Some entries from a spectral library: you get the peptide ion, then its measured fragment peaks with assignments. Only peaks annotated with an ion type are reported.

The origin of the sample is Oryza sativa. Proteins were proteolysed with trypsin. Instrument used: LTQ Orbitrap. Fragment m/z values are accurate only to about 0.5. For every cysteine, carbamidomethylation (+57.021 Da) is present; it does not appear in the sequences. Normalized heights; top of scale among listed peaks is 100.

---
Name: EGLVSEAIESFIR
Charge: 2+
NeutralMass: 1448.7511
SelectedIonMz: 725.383
moz: [288.43, 381.11, 399.23, 435.43, 486.37, 522.46, 651.45, 652.62, 668.19, 686.24, 764.43, 765.52, 835.48, 928.32, 929.34, 964.48, 997.42, 1015.31, 1051.49, 1052.55, 1150.71, 1151.77, 1275.77]
height: [15.8, 15.2, 10.2, 18.7, 6.7, 68.0, 97.0, 18.1, 34.6, 17.1, 34.5, 6.8, 60.4, 28.3, 7.5, 48.2, 9.4, 19.3, 100.0, 11.0, 38.8, 7.2, 7.6]
ion: ["y2", "b4-H2O", "b4", "y3", "b5", "y4", "y5", "y5 isotope", "b7-H2O", "b7", "y6", "y6 isotope", "y7", "b9", "b9 isotope", "y8", "b10-H2O", "b10", "y9", "y9 isotope", "y10", "y10 isotope", "b12"]
Match confidence: 99%

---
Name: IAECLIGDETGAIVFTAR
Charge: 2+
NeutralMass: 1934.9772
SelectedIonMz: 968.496
moz: [474.32, 494.27, 495.29, 587.14, 593.54, 700.32, 777.49, 1179.60, 1236.59, 1237.49, 1343.58, 1349.72, 1350.76]
height: [14.6, 41.5, 9.5, 22.3, 31.1, 21.8, 10.6, 22.5, 100.0, 54.2, 26.2, 28.9, 10.0]
ion: ["b4", "y4", "y4 isotope", "b5", "y5", "b6", "y7", "y11", "y12", "y12 isotope", "b13", "y13", "y13 isotope"]
Match confidence: 99%